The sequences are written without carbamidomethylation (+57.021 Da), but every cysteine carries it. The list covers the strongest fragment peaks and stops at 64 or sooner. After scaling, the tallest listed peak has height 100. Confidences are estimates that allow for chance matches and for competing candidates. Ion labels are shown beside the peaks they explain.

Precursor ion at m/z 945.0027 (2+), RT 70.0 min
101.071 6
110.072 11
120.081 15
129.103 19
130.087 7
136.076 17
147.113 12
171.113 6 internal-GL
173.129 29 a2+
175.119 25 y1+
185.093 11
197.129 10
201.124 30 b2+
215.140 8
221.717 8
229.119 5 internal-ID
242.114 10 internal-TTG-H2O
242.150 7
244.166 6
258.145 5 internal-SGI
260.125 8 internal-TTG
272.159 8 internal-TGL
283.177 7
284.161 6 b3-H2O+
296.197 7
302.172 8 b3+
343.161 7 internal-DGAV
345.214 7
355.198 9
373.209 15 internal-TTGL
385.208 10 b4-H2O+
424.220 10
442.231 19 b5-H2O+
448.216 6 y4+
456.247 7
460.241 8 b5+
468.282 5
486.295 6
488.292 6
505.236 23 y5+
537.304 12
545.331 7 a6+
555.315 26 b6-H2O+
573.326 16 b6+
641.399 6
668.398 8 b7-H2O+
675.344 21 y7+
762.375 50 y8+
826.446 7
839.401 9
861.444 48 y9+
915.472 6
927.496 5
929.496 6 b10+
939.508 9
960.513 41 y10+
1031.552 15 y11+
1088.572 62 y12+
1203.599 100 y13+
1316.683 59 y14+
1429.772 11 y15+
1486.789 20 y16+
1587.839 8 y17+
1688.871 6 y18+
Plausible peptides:
1. TVTTGLIDGAVVSGIGSGER (secure)
Formula: C79H137N23O30
Monoisotopic mass: 1887.9902 Da
Matched intensity: 74%
Backbone bonds with an ion: 15 of 19
Protein's organism: Homo sapiens
Order not shown by the fragments: T1-V2, G14-I15, S17-E19

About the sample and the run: Origin (species): Homo sapiens. Recorded for this sample: material: bladder tissue; method: LC-MS/MS, Q Exactive HF. Fragmentation by HCD.